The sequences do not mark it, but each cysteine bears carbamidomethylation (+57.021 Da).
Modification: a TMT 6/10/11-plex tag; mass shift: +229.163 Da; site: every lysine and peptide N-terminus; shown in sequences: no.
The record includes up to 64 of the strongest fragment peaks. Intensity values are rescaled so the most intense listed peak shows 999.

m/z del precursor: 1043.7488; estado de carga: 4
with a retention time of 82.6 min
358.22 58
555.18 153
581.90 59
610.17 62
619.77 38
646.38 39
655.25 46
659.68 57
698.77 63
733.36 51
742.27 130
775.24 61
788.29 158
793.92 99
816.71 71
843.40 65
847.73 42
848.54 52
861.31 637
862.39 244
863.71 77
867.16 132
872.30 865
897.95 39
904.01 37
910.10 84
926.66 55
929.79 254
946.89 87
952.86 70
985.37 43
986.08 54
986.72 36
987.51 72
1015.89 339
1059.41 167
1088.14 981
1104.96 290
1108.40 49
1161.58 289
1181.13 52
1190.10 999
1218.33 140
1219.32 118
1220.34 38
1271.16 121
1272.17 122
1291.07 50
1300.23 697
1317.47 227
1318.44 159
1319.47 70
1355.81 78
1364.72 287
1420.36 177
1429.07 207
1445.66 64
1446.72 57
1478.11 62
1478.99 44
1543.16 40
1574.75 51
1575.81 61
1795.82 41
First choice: QGSGSSQPMEVQEGYGFGSGDDPYSSAEPHVSGVKR
Confidence: confident, 99%
Close rivals: none close
Modified residues: only the fixed ones | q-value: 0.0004 | Source protein: Transcription intermediary factor 1-beta (TRIM28, Q13263) | Protein's organism: Homo sapiens | Neutral mass: 4170.966 Da | Order not shown by the fragments: G2-S5, P8-E10, Y15-G18, G20-D21, P23-Y24, S25-E28, P29-V31, S32-R36
Assignments:
y5+	775.24
y8+	1108.40
y8++	555.18
y12++	742.27
y14++	872.30
y15++	929.79
y17++	1015.89
y18++	1059.41
y22++	1271.16
y22+++	847.73
y24+++	910.10
y35+++	1272.17
b1+	358.22
b5+	646.38
b6+	733.36
b7+	861.31
b10+	1218.33
b11+	1317.47
b12+	1445.66
b13+	1574.75
b7-H2O+	843.40
b7+ isotope	862.39
b10+ isotope	1219.32
b11+ isotope	1318.44
b12+ isotope	1446.72
b13+ isotope	1575.81

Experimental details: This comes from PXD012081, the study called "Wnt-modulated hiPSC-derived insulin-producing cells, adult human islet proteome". Biological source: Homo sapiens. Digest: trypsin. Instrument: Orbitrap Fusion (fragmentation by CID). Low-resolution MS/MS; allow 0.5 m/z on fragment masses.